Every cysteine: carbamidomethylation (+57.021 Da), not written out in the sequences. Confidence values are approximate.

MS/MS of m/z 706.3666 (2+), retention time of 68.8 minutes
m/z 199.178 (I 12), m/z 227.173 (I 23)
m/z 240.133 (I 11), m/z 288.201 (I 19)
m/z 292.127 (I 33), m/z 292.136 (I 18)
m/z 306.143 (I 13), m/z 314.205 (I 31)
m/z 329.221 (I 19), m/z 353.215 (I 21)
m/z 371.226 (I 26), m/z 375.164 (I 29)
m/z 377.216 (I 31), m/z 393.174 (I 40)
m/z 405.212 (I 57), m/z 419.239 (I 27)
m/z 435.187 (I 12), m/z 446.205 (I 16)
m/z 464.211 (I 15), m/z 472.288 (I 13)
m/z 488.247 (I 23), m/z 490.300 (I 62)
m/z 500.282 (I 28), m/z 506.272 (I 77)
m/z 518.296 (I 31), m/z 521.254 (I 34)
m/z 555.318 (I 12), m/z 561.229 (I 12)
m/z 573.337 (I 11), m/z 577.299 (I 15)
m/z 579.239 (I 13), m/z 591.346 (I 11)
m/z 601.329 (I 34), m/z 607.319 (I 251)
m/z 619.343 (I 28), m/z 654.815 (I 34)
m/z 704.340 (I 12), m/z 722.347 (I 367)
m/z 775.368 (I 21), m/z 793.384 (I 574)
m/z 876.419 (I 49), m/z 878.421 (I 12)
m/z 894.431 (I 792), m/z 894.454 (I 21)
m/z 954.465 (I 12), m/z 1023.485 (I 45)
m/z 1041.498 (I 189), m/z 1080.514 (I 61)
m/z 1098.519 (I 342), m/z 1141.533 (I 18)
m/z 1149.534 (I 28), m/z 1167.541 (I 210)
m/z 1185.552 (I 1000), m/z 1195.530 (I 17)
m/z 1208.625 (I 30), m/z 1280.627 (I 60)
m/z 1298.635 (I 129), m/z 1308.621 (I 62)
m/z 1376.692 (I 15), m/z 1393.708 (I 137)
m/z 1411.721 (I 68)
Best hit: LLSGFTADTSMLR (prob. 50%); or ILSGFTADTSMLR (prob. 50%)
Observed mass: 1410.719 Da
Peaks accounted for, taking the likeliest candidate: 288.20 = y2 | 419.24 = y3 | 506.27 = y4 | 607.32 = y5 | 722.35 = y6 | 793.38 = y7 | 894.43 = y8 | 1041.50 = y9 | 521.25 = y9^2 | 1098.52 = y10 | 1185.55 = y11 | 1298.64 = y12 | 227.17 = b2 | 314.21 = b3 | 371.23 = b4 | 518.30 = b5 | 619.34 = b6 | 704.34 = y6-H2O | 775.37 = y7-H2O | 876.42 = y8-H2O | 1023.49 = y9-H2O | 1080.51 = y10-H2O | 1167.54 = y11-H2O | 1280.63 = y12-H2O | 353.22 = b4-H2O | 500.28 = b5-H2O | 601.33 = b6-H2O | 199.18 = a2 | 490.30 = a5 | 591.35 = a6 | 1411.72 = parent | 292.13 = internal SGF | 306.14 = internal GFT | 393.17 = internal SGFT | 405.21 = internal LSGF | 435.19 = internal FTAD

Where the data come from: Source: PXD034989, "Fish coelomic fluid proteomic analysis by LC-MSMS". Enzyme used for proteolysis: trypsin. What were the spectra measured on? timsTOF Pro.